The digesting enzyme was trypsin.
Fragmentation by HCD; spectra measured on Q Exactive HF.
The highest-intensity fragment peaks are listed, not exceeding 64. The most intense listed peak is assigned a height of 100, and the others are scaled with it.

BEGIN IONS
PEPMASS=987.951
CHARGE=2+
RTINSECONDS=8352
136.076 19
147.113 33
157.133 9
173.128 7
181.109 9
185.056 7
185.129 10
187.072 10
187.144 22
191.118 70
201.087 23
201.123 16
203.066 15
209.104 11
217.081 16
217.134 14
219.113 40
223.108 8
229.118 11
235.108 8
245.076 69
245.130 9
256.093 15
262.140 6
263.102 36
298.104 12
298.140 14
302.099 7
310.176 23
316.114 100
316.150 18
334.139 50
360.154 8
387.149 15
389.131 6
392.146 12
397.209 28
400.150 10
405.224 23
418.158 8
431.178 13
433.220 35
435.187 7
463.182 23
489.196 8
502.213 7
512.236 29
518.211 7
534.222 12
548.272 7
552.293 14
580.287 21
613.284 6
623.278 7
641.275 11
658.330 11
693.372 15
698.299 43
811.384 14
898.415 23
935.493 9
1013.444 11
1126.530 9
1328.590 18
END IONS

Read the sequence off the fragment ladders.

Precursor at m/z 987.951 and 2+, hence neutral mass 1973.887 Da.

From the C-terminus, the y series, with water plus one proton (19.018) as its origin:
y1 147.113: +128.095 = K
y2 310.176: +163.063 = Y
y3 397.209: +87.033 = S
y4 512.236: +115.027 = D
y5 641.275: +129.039 = E
y6 698.299: +57.024 = G
y7 811.384: +113.085 = L/I
y8 898.415: +87.031 = S
y9 1013.444: +115.029 = D
y10 1126.530: +113.086 = L/I
y12 1328.590: +202.060 = a gap, perhaps A + M, or D + S
How far from the last y ion to MH+? 646.30 = unidentified residues

In the b series, reading runs from the N-terminus and begins at a proton (1.007):
b2 219.113: +218.106 = a gap, perhaps A + F
b3 334.139: +115.026 = D
b4 463.182: +129.043 = E
b5 534.222: +71.040 = A

Given the precursor mass, the b ion at 534.222 and the y ion at 1328.590 break bonds that are 113.09 apart: L/I

Partial sequence: (218.106 Da)DEAL(202.060 Da)LDSLGEDSYK. I and L are not distinguished.

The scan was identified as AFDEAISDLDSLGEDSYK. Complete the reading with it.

- AF: calculated 218.106, observed 218.106
- SD: calculated 202.059, observed 202.060
The whole peptide comes to 1973.874 Da, against 1973.887 measured.

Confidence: secure
Peak annotations: imm. Y at 136.076, y1+ at 147.113, a2+ at 191.118, b2+ at 219.113, internal DEA-H2O at 298.104, internal ISD-H2O at 298.140, internal GED at 302.099, y2+ at 310.176, internal DEA at 316.114, internal ISD at 316.150, b3+ at 334.139, internal GEDS at 389.131, internal FDE at 392.146, y3+ at 397.209, internal SDLD at 431.178, a4+ at 435.187, b4+ at 463.182, y4+ at 512.236, b5+ at 534.222, y5+ at 641.275, y6+ at 698.299, y7+ at 811.384, y8+ at 898.415, y9+ at 1013.444, y10+ at 1126.530, y12+ at 1328.590